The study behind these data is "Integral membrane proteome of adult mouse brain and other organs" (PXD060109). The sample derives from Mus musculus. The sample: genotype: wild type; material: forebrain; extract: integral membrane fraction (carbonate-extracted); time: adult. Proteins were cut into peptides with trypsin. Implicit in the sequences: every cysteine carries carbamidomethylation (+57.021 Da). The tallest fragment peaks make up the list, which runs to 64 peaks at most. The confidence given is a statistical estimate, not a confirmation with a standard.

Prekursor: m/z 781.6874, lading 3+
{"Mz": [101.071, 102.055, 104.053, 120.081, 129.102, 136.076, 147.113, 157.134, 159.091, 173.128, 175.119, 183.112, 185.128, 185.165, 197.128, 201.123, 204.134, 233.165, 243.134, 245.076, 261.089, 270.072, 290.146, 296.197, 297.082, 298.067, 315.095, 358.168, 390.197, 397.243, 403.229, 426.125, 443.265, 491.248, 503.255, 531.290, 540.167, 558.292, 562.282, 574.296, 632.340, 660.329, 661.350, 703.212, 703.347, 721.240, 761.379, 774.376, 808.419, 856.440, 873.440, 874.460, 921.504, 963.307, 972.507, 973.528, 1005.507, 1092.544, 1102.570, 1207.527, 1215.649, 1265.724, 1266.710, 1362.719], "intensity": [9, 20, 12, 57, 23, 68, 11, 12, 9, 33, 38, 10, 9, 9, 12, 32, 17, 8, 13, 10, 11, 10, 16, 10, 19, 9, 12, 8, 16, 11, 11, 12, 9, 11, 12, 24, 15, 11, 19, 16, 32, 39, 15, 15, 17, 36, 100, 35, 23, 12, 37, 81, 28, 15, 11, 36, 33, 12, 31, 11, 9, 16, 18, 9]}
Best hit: (fo)-NGDENYMEFLEVLTEQLDR (likely)
Peak labels: 101.07: immonium Q, 102.06: immonium E, 104.05: immonium M, 120.08: immonium F, 136.08: immonium Y, 175.12: y1, 243.13: int. LE, 245.08: int. DE, 261.09: int. ME, 290.15: y2, 297.08: b3-H2O, 298.07: b3-NH3, 315.10: b3, 403.23: y3, 426.13: b4-H2O, 531.29: y4, 540.17: b5-H2O, 660.33: y5, 721.24: b6, 761.38: y6, 856.44: y7-H2O, 874.46: y7, 963.31: b8-H2O, 973.53: y8, 1102.57: y9, 1215.65: y10, 1362.72: y11